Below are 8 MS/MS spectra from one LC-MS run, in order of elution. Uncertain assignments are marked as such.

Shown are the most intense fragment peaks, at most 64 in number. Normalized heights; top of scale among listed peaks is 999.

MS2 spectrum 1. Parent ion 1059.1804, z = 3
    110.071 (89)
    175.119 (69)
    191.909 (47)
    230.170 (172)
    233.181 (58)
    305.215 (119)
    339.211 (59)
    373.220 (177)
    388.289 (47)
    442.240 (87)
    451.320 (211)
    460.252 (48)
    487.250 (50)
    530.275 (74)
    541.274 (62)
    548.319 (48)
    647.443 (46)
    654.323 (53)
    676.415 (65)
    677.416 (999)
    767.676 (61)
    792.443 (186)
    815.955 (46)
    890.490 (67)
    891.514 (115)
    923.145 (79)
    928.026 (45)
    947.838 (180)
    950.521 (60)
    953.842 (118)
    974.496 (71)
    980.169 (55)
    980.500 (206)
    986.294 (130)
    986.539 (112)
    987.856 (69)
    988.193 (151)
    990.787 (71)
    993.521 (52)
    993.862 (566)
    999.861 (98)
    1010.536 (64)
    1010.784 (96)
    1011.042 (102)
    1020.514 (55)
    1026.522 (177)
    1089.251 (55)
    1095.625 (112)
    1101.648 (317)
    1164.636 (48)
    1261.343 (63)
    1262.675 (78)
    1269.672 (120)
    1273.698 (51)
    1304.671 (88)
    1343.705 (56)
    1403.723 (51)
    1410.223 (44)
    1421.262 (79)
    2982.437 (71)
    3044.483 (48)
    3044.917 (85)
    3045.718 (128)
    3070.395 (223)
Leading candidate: (tmtpro)-K(tmtpro)LEESASFESLS(ph)PSSRPDS(ph)PTR - 30%; else (tmtpro)-K(tmtpro)LEES(ph)ASFESLSPSSRPDS(ph)PTR - 10%; else (tmtpro)-K(tmtpro)LEESASFES(ph)LSPSSRPDS(ph)PTR - 5%; else (tmtpro)-K(tmtpro)LEESAS(ph)FESLSPSSRPDS(ph)PTR - 5%
The site of the modification is ambiguous.
Peak annotations for the leading candidate:
ion	m/z
y1	175.119
tag ion	305.215
y3	373.220
y4-H3PO4	442.240
y10-H3PO4^2	541.274
y6-H3PO4	654.323
precursor-H3PO4^3	1026.522
b18-H3PO4^2	1269.672

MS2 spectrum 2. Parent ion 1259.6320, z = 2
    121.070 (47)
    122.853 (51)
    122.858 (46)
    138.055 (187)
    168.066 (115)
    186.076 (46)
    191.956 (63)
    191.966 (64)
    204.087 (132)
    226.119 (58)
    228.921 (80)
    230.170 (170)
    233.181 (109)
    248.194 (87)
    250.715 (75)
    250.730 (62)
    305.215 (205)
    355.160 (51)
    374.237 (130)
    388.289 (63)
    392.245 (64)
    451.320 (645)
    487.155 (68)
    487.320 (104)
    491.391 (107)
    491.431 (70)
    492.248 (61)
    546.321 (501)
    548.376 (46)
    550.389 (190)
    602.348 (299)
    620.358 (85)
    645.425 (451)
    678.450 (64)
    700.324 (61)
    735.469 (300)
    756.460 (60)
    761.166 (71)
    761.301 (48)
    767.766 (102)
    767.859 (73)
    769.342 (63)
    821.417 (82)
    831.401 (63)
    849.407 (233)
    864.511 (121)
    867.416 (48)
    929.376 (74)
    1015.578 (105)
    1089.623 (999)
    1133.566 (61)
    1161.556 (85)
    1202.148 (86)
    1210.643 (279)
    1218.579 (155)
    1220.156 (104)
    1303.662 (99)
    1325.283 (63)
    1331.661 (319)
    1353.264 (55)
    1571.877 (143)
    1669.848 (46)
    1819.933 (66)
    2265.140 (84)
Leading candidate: (tmtpro)-S(ph)LDSC(cam)PSQGLPQEGQVK(tmtpro) - 99%
Chemical formula: C91[13C]14H175N24[15N]4O38PS
Theoretical neutral mass: 2517.2432 Da
Peak annotations:
ion	m/z
int PQ	226.119
tag ion	305.215
int PQE	355.160
y1	451.320
b2-H3PO4	487.320
y2	550.389
b3-H3PO4	602.348
y3	678.450
b3	700.324
y4	735.469
b4-H2O	769.342
b5-H3PO4	849.407
y5	864.511
b5-H2O	929.376
y7	1089.623
b8-H3PO4	1161.556
precursor-H3PO4^2	1210.643
b9-H3PO4	1218.579
b10-H3PO4	1331.661
y12	1571.877

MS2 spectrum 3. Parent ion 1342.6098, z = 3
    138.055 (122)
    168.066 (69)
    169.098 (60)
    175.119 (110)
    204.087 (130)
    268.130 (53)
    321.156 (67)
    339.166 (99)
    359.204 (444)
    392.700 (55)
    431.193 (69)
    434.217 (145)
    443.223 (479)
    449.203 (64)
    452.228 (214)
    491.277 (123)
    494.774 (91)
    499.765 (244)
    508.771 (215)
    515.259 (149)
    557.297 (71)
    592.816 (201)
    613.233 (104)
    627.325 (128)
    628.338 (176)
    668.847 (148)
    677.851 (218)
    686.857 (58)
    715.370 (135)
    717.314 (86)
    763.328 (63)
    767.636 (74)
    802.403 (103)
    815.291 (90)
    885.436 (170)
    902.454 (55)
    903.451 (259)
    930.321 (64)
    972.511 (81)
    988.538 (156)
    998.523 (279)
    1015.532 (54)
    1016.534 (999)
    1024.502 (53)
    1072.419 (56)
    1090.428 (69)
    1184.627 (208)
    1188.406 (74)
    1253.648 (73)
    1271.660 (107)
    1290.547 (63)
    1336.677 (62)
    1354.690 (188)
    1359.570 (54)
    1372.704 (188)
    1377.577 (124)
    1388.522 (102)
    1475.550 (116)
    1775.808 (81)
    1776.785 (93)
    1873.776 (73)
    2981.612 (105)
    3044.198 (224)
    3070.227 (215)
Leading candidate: (tmtpro)-GEHSSTLPASTPSYTSGTSPTSLSSLEEDSDSS(ph)PSR - 90%; else (tmtpro)-GEHSSTLPASTPSYTSGTSPTSLSSLEEDSDS(ph)SPSR - 10%
The site of the modification is ambiguous.
Chemical formula: C156[13C]7H259N42[15N]2O72P
Theoretical neutral mass: 4024.7871 Da
From protein: Protein bassoon (Bsn, O88737)
Peak annotations for the leading candidate:
ion	m/z
int PA	169.098
y1	175.119
y3	359.204
b5-H2O^2	392.700
b6-H2O^2	443.223
int TPSY	449.203
b6^2	452.228
b2	491.277
b7-H2O^2	499.765
b7^2	508.771
y5-H3PO4	515.259
b8^2	557.297
b9^2	592.816
y5	613.233
b10-H2O^2	627.325
b3	628.338
b11-H2O^2	677.851
b11^2	686.857
b4	715.370
y7-H3PO4	717.314
b5	802.403
y7	815.291
b6-H2O	885.436
b6	903.451
y8	930.321
a7	988.538
b7-H2O	998.523
b7	1016.534
b18-H2O^2	1024.502
y10-H3PO4	1090.428
b9	1184.627
y10	1188.406
b10-H2O	1253.648
b10	1271.660
y12-H3PO4	1290.547
b11-H2O	1354.690
b11	1372.704
y13-H3PO4	1377.577
y12	1388.522
y13	1475.550
y17-H3PO4	1775.808
y17	1873.776

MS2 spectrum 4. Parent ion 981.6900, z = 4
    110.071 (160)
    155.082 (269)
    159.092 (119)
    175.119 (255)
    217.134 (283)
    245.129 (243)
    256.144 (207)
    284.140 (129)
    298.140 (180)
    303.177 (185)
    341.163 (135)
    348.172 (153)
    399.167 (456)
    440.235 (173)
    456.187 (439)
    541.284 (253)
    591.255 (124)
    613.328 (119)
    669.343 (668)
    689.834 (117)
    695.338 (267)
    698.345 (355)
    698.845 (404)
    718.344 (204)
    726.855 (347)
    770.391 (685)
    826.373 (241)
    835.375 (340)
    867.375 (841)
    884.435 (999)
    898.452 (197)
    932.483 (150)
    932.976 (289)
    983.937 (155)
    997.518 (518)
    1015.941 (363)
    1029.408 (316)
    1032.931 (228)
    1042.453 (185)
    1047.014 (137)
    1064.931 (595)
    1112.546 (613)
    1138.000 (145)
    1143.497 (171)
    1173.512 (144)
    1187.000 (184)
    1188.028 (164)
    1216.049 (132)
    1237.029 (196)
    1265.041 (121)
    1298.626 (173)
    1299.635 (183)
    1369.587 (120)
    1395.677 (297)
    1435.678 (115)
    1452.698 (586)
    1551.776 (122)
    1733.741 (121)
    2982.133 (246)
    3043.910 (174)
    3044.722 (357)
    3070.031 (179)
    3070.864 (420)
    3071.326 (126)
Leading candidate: (tmtpro)-NM(ox)EMSETPESHGT(ph)PEAPFVGPWDLNTGATHQR - 70%; else (tmtpro)-NM(ox)EMSETPES(ph)HGTPEAPFVGPWDLNTGATHQR - 25%
The site of the modification is ambiguous.
Peak annotations for the leading candidate:
ion	m/z
immonium H	110.071
int GP	155.082
immonium W	159.092
y1	175.119
int PF-CO	217.134
int PF	245.129
int PW-CO	256.144
int PW	284.140
int PEA	298.140
y2	303.177
int GPW	341.163
int PWD	399.167
y3	440.235
int GPWD	456.187
y4	541.284
y6	669.343
y12-NH3^2	689.834
b3	695.338
y12^2	698.345
y12^2+i	698.845
y13-NH3^2	718.344
y13^2	726.855
y7	770.391
b4	826.373
b13-H3PO4^2	867.375
y8	884.435
y16^2	898.452
y9	997.518
b16-H3PO4^2	1015.941
b15^2	1029.408
b6	1042.453
y19^2	1047.014
b16^2	1064.931
y10	1112.546
b18-H3PO4^2	1138.000
b7	1143.497
b18^2	1187.000
b20-H3PO4^2	1216.049
b20^2	1265.041
y11	1298.626
y11+i	1299.635
b9	1369.587
y12	1395.677
y13-NH3	1435.678
y13	1452.698
y14	1551.776
b13-H3PO4	1733.741

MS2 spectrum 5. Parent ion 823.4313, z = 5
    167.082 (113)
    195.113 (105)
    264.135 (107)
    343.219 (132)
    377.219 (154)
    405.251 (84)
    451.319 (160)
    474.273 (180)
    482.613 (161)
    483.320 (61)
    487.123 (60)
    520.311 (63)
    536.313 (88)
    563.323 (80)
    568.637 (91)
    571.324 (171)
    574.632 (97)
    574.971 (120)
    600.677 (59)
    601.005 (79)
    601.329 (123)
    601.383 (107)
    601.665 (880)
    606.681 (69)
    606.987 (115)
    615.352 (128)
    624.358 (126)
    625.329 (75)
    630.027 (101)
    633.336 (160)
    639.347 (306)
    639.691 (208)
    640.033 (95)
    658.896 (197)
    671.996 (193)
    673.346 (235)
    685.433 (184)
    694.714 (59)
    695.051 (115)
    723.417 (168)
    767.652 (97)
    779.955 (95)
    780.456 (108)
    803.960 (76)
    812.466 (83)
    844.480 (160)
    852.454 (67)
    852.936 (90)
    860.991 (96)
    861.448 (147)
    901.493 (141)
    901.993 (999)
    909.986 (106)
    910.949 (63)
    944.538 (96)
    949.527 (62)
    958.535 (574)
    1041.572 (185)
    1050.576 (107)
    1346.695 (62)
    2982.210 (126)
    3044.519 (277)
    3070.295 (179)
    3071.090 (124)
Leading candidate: (tmtpro)-VK(tmtpro)EVHDELEDLPSPPPPLS(ph)PPPTTS(ph)PHK(tmtpro) - 80%; else (tmtpro)-VK(tmtpro)EVHDELEDLPSPPPPLS(ph)PPPTT(ph)SPHK(tmtpro) - 5%; else (tmtpro)-VK(tmtpro)EVHDELEDLPSPPPPLS(ph)PPPT(ph)TSPHK(tmtpro) - 5%
The site of the modification is ambiguous.
From protein: Gephyrin (Gphn, Q8BUV3)
Peak annotations for the leading candidate:
ion	m/z
int PP	195.113
y3^2	343.219
int PPPL	405.251
y1	451.319
b7^3	482.613
b3^2	483.320
b8^3	520.311
b9^3	563.323
b5^2	601.383
b10^3	601.665
y9-H3PO4^2	624.358
b6^2	658.896
y15^3	671.996
y9^2	673.346
y3	685.433
b7^2	723.417
b8^2	779.955
b8^2+i	780.456
b9^2	844.480
y13-H3PO4^2	861.448
b10^2	901.993
y14-H3PO4^2	909.986
b11-H2O^2	949.527
b11^2	958.535
b13-H2O^2	1041.572
b13^2	1050.576

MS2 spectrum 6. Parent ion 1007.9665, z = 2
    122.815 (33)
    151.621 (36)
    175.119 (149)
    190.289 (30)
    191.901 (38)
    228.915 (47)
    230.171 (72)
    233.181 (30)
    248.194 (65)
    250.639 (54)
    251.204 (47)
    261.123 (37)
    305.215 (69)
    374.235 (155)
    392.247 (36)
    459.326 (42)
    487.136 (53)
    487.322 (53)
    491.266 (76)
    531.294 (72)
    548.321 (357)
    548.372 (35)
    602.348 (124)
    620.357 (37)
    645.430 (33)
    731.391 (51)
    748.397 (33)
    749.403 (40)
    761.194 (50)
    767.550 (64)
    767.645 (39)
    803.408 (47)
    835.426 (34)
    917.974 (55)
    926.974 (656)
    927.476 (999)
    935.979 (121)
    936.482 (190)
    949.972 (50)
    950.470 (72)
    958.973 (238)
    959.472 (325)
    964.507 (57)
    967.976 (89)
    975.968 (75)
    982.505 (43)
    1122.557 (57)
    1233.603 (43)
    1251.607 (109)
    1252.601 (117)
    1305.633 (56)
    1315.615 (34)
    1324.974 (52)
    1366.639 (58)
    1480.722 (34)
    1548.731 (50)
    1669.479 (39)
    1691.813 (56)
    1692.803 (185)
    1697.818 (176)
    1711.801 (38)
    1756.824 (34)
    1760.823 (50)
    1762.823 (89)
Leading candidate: (tmtpro)-S(ph)IDEGM(ox)FSAEPYLR - 99%
Chemical formula: C79[13C]7H133N18[15N]2O31PS
Theoretical neutral mass: 2013.9080 Da
From protein: SH3 and multiple ankyrin repeat domains protein 1 (Shank1, D3YZU1)
Peak annotations:
ion	m/z
y1	175.119
tag ion	305.215
b2-H3PO4	487.322
y4-NH3	531.294
y4	548.321
b3-H3PO4	602.348
b4-H3PO4	731.391
y6	748.397
y7	835.426
precursor-H3PO4^2	958.973
precursor-H3PO4^2+i	959.472
y8-H2O	964.507
precursor-CH4SO^2	975.968
y8	982.505
y10-CH4SO	1122.557
y11-CH4SO	1251.607
y11-CH4SO+i	1252.601
y11	1315.615
y12-CH4SO	1366.639

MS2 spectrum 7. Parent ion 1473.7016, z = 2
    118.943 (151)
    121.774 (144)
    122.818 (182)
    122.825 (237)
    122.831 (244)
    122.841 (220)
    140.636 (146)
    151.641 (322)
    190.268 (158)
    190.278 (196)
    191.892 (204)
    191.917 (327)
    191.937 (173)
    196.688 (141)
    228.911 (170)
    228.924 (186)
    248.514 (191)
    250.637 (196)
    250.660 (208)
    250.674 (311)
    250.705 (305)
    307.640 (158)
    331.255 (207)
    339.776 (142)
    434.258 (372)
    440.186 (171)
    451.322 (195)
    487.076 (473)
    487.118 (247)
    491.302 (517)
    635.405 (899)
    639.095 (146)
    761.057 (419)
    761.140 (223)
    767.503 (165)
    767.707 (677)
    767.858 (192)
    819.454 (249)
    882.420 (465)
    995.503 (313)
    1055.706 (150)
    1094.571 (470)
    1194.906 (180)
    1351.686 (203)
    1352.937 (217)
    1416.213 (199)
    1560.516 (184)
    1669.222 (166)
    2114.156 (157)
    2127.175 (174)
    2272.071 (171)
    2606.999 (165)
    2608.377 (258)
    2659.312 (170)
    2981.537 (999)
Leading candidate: (tmtpro)-EFGEDLVEQNSSYVQDS(ph)PSK(tmtpro) - 90%
Chemical formula: C112[13C]14H195N26[15N]4O48P
Theoretical neutral mass: 2945.3829 Da
From protein: mRNA cap guanine-N(7) methyltransferase (Rnmt, Q9D0L8)
Peak annotations:
ion	m/z
b1	434.258
y1	451.322
y3	635.405
y5-H3PO4	819.454
b5	882.420
b6	995.503
b7	1094.571
b9	1351.686

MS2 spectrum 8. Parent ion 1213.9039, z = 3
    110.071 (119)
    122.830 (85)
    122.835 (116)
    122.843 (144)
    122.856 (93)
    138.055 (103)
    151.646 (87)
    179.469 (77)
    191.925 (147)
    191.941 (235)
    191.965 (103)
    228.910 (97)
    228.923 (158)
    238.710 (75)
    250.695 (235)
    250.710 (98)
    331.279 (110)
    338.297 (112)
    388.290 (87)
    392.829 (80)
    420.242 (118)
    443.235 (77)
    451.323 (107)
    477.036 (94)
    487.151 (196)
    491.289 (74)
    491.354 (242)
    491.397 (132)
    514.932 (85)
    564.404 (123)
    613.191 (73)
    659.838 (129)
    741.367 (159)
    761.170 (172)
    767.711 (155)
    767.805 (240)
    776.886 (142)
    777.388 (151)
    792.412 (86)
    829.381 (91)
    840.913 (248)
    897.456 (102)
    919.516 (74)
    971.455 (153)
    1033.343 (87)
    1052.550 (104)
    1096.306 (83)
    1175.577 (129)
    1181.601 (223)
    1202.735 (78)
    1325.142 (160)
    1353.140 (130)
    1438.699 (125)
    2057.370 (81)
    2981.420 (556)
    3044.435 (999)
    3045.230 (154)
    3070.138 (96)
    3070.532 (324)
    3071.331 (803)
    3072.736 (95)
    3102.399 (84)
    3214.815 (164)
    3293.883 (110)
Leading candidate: (tmtpro)-DSLGDFIEHYAQLGPSS(ph)PEQLAAGAEEGGGPR - 75%; else (tmtpro)-DSLGDFIEHYAQLGPS(ph)SPEQLAAGAEEGGGPR - 15%
The site of the modification is ambiguous.
From protein: Transcriptional regulator protein Pur-beta (Purb, O35295)
Peak annotations for the leading candidate:
ion	m/z
immonium H	110.071
b1	420.242
y5	443.235
b9^2	659.838
b10^2	741.367
b11^2	776.886
b11^2+i	777.388
b5	792.412
y9	829.381
b12^2	840.913
b13^2	897.456
y11	971.455
b8	1181.601
y15	1438.699

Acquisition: Origin (species): Mus musculus. Conditions of this sample: material: whole brain; time: postnatal day 21; extract: phosphopeptide immunoaffinity enrichment. Protease used: trypsin. Fragmentation was carried out by HCD, with Orbitrap Fusion as the instrument.